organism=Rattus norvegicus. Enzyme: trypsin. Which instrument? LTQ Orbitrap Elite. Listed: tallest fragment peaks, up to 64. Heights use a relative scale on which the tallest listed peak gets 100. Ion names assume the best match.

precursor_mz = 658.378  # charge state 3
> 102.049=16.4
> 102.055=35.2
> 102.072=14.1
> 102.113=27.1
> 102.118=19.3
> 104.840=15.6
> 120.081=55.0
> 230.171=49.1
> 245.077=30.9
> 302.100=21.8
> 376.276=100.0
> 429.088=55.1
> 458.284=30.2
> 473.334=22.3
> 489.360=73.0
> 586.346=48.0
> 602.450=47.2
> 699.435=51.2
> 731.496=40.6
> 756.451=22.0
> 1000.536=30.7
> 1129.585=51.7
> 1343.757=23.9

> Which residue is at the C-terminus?
Lysine (K)

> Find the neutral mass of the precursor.
Neutral mass = 3 × (m/z − 1.00728) = 1972.112 Da.

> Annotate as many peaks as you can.
imm. E = 102.06, intact tag = 230.17, internal-ED = 245.08, internal-GED = 302.10, y1 = 376.28, b2 = 458.28, y2 = 489.36, b3 = 586.35, y3 = 602.45, b4 = 699.44, y4 = 731.50, b5 = 756.45, b7 = 1000.54, b8 = 1129.59

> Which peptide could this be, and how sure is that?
{"(+229.16)-LDQIGEDELELLK(+229.16)": 0.99}

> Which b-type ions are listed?
b2, b3, b4, b5, b7 and b8.

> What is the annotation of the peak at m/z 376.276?
The ion y1 accounts for m/z 376.276: the last residue (K), charge 1+.